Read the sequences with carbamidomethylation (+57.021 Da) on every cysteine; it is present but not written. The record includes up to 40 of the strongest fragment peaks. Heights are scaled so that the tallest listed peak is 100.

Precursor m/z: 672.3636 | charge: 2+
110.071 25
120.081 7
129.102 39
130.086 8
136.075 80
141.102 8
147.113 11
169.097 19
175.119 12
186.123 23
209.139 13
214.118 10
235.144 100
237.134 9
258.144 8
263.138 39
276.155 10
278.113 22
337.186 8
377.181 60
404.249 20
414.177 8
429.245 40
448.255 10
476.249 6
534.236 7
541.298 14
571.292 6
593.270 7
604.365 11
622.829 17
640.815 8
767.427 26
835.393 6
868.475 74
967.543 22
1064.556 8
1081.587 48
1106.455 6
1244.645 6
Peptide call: VYNVTYTVKEK (confidence 0.99)
Mods: none
Elemental formula: C62H98N14O19
Calculated monoisotopic mass: 1342.7133 Da
Bond coverage: 9 of 10
Protein match: Filamin-C (FLNC, Q14315)
Species: Homo sapiens
Precursor neutral mass: 1342.713 Da
Residues whose order the peaks leave open: T7-V8
Marked peaks:
ion	m/z
y1-H2O	129.102
y1-NH3	130.086
Y immonium	136.075
y1	147.113
int. NV-CO	186.123
int. NV	214.118
a2	235.144
y2-H2O	258.144
b2	263.138
y2	276.155
int. YN	278.113
b3	377.181
y3	404.249
a4	448.255
b4	476.249
y9(2+)	541.298
y5	604.365
y10(2+)	622.829
y6	767.427
y7	868.475
y8	967.543
y9-NH3	1064.556
y9	1081.587
y10	1244.645

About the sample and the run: The sample is from Homo sapiens. Sample details: method: strong cation exchange fractionation; extract: strong cation exchange peptide fraction; fraction: SCX fraction X. Digestion enzyme: trypsin. Fragmentation was carried out by HCD.